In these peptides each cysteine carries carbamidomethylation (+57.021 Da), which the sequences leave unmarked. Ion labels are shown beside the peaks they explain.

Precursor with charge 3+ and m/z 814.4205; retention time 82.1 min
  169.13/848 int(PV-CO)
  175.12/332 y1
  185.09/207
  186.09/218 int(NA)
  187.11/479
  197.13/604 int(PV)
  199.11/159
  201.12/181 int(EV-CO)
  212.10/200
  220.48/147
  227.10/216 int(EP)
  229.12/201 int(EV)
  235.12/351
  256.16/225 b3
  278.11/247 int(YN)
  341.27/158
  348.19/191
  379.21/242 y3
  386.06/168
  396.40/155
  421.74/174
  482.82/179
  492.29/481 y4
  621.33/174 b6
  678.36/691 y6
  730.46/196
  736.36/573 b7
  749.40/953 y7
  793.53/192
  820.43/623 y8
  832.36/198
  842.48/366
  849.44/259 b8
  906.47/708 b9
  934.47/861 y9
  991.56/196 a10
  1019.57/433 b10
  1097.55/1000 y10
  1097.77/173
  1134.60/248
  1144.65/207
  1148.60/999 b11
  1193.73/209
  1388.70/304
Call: AAIEVHDIGLEPVYNAAGELGFR
Match confidence: confident, 99%
Mods: none
Formula: C110H169N29O34
Theoretical neutral mass: 2440.2387 Da
Matched intensity: 71%
Bonds covered: 15 of 22
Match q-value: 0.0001
Residues whose order the peaks leave open: A1-I3, E4-H6, P12-V13, G18-E19, G21-F22

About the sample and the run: The enzyme used for digestion was trypsin. Peptides were fragmented with HCD and the spectra were recorded on Q Exactive.